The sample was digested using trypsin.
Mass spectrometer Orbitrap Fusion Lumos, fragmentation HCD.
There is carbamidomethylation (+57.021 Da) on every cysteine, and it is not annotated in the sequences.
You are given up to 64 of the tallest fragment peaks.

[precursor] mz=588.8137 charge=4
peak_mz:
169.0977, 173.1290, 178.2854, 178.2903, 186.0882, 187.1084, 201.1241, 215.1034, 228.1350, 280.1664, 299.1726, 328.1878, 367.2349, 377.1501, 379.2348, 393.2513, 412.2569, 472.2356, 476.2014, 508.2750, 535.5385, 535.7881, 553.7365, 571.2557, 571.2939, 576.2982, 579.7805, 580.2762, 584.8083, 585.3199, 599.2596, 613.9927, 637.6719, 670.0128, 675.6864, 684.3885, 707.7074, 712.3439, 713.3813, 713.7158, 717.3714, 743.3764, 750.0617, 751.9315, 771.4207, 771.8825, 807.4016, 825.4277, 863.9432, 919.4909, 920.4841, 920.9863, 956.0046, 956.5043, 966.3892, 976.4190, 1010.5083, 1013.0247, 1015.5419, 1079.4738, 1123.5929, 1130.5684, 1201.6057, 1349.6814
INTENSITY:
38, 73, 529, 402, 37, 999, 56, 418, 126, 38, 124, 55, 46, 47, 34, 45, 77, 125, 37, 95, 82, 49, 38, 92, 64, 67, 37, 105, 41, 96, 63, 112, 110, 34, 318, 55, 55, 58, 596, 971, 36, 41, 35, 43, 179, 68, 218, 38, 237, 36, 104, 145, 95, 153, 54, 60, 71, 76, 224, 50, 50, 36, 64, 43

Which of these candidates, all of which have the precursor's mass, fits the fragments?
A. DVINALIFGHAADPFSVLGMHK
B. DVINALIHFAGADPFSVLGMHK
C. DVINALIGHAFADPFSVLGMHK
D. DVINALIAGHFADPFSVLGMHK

DVINALIAGHFADPFSVLGMHK (D). Matched ions (b and y): 20 for A, 20 for B, 20 for C and 22 for D.

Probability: 99%
What each peak is: y4 at 472.2356, y5 +L at 585.3199, y6 +V at 684.3885, y7 +S at 771.4207, y9 +PF at 1015.5419, y9++ at 508.2750, y10 +D at 1130.5684, y11 +A at 1201.6057, y13++ +HF at 743.3764, y14++ +G at 771.8825, y15++ +A at 807.4016, y16++ +I at 863.9432, y16+++ at 576.2982, y17++ +L at 920.4841, y17+++ at 613.9927, y18++ +A at 956.0046, y18+++ at 637.6719, y19++ +N at 1013.0247, y19+++ at 675.6864, y20+++ +I at 713.3813, b2 +DV at 215.1034, b3 +I at 328.1878, a2 at 187.1084, internal-NA at 186.0882, internal-IN at 228.1350, internal-INA at 299.1726, internal-INAL at 412.2569, y20+++ isotope at 713.7158, y17++ isotope at 920.9863, y18++ isotope at 956.5043